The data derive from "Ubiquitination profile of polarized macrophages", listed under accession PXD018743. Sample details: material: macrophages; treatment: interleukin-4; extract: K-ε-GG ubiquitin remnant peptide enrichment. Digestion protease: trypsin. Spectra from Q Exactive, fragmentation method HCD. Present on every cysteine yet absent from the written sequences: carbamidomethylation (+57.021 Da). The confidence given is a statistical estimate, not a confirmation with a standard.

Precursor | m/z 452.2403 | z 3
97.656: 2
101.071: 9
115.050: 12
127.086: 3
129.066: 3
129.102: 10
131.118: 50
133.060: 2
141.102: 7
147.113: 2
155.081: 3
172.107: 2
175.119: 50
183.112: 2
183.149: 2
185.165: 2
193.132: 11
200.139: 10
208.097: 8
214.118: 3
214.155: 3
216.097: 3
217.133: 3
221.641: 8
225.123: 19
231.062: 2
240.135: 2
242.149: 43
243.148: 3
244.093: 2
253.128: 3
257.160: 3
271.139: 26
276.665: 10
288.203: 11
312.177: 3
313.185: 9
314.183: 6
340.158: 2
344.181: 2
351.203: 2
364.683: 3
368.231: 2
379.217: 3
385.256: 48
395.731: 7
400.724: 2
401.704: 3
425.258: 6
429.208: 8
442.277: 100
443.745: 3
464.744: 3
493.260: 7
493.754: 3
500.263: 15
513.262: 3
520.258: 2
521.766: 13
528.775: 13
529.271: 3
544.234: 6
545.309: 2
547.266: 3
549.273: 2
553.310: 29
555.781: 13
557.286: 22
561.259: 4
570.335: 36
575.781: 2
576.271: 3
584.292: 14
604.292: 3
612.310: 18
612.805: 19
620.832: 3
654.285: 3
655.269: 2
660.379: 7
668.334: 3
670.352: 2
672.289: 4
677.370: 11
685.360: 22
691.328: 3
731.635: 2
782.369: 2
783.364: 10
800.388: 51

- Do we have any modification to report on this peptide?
  Yes, the peptide has a diglycine remnant of ubiquitin on K4.

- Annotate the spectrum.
  y(1) (175.119), y(2) (288.203), y(3) (385.256), y(3)(2+) (193.132), y(4) (442.277), y(4)(2+) (221.641), y(5) (570.335), y(6) (685.360), y(7) (800.388), y(8)(2+) (521.766), y(9)(2+) (557.286), b(2) (242.149), b(3) (313.185), b(5) (670.352), y(3)-NH3 (368.231), y(5)-NH3 (553.310), y(6)-NH3 (668.334), y(7)-NH3 (783.364), y(10)-H2O(2+) (612.310), y(10)-NH3(2+) (612.805), b(2)-NH3 (225.123), a(2) (214.155), int(GP-CO) (127.086), int(GP) (155.081), int(DQ-CO) (216.097), int(DD) (231.062), int(DQ) (244.093), int(AK(gg)) (314.183), int(AK(gg)D) (429.208), int(AK(gg)DD) (544.234), Imm-Q (101.071)

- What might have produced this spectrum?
  LQAK(gg)DDQGPIR
Estimated probability: 99%

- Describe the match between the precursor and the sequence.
  The theoretical value, m/z 452.2406, yields a relative error of -0.7 ppm.

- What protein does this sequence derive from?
  N-terminal kinase-like protein (Scyl1, Q9EQC5), residues 435 to 445.

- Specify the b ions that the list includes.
  b2, b3 and b5.